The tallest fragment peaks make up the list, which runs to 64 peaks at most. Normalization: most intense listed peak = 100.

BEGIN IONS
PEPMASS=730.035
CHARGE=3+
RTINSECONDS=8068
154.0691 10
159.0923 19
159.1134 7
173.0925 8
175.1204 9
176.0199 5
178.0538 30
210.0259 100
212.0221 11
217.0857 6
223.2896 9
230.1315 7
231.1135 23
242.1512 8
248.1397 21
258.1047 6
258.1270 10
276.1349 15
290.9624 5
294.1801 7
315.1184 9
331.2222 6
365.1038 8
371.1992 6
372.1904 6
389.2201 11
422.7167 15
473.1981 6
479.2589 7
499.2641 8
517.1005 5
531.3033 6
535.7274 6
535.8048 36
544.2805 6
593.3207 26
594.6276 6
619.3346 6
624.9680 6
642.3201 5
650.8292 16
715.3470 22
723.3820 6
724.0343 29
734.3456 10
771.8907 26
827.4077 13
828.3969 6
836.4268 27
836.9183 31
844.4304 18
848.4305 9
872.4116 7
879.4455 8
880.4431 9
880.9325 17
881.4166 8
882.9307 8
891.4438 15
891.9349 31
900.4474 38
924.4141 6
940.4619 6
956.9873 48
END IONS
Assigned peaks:
m/z 175.1204: y1+ +R
m/z 331.2222: y2+ +R
m/z 531.3033: y4+ +AE
m/z 844.4304: y7+ +PSE
m/z 422.7167: y7++
m/z 479.2589: y8++ +L
m/z 535.8048: y9++ +I
m/z 593.3207: y10++ +D
m/z 650.8292: y11++ +D
m/z 715.3470: y12++ +E
m/z 771.8907: y13++ +L
m/z 836.4268: y14++ +E
m/z 900.4474: y15++ +Q
m/z 956.9873: y16++ +I
m/z 276.1349: b2+ +QF
m/z 389.2201: b3+ +I
m/z 827.4077: y7-NH3+
m/z 891.4438: y15-H2O++
m/z 891.9349: y15-NH3++
m/z 258.1270: b2-H2O+
m/z 372.1904: b3-NH3+
m/z 499.2641: b4-H2O+
m/z 248.1397: a2+
m/z 724.0343: parent-H2O+++
m/z 242.1512: internal IQ
Candidate peptides:
1. QFIQELEDDILPSEAERR (prob. 99%)
Formula: C94H150N26O34 | Theoretical neutral mass: 2187.0808 Da | Bond coverage: 13 of 17 | Order taken from the database: Q1-F2, P12-E14, A15-E16

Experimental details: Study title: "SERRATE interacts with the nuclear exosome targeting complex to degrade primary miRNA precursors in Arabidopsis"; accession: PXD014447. Material from Arabidopsis thaliana was analysed. Proteolysis: trypsin. The instrument used was Q Exactive.